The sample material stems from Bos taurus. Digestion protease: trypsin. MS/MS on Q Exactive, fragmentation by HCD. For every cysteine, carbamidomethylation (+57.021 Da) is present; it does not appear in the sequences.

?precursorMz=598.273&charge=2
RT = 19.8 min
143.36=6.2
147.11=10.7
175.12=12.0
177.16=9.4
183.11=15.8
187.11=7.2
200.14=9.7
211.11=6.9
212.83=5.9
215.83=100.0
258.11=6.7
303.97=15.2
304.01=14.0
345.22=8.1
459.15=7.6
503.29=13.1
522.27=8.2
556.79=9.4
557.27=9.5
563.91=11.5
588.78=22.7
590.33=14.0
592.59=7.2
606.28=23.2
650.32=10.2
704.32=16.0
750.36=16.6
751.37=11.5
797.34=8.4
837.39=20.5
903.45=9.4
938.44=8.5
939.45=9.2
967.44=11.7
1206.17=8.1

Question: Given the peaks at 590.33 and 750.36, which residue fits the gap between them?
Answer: Subtraction gives 160.03, which matches the residue mass of cysteine (C) with carbamidomethylation (160.03).

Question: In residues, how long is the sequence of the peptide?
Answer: The peptide has 12 residues.

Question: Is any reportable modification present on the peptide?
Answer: No reportable modification.

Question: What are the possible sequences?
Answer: {"EGATSCSASGIR": "99%"}

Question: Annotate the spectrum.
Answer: y1+ = 175.12, b3+ = 258.11, y3+ = 345.22, y5+ = 503.29, y6+ = 590.33, y7+ = 750.36, y8+ = 837.39, y9+ = 938.44, y9+ isotope = 939.45

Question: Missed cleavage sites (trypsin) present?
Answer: No missed sites.

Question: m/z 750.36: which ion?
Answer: At m/z 750.36 the ion is y7+, which denotes the last 7 residues (CSASGIR), charge 1+.

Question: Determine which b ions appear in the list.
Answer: b3.

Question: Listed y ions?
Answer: y1, y3, y5, y6, y7, y8 and y9.